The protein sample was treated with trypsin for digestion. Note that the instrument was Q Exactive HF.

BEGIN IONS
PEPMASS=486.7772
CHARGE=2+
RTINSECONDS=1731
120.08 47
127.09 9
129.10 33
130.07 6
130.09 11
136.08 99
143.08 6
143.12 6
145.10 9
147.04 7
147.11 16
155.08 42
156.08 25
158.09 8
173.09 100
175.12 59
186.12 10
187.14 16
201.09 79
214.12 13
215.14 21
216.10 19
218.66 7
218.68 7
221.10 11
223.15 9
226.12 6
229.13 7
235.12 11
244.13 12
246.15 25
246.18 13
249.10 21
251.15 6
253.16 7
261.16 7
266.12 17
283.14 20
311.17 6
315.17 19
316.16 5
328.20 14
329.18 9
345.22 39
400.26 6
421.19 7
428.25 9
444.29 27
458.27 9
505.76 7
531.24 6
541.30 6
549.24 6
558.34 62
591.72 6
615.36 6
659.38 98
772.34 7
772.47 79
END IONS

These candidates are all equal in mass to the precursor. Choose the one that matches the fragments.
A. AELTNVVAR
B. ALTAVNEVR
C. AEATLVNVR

A, sequence AELTNVVAR.

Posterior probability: 0.99
Fragment ions: 158.09 [y1-NH3], 173.09 [a2], 175.12 [y1], 186.12 [int. NV-CO], 187.14 [int. LT-CO], 201.09 [b2], 214.12 [int. NV], 215.14 [int. LT], 216.10 [int. TN], 229.13 [y2-NH3], 246.15 [y2], 311.17 [int. LTN-H2O], 315.17 [int. TNV], 328.20 [y3-NH3], 329.18 [int. LTN], 345.22 [y3], 428.25 [int. LTNV], 444.29 [y4], 541.30 [y5-NH3], 558.34 [y5], 659.38 [y6], 772.47 [y7]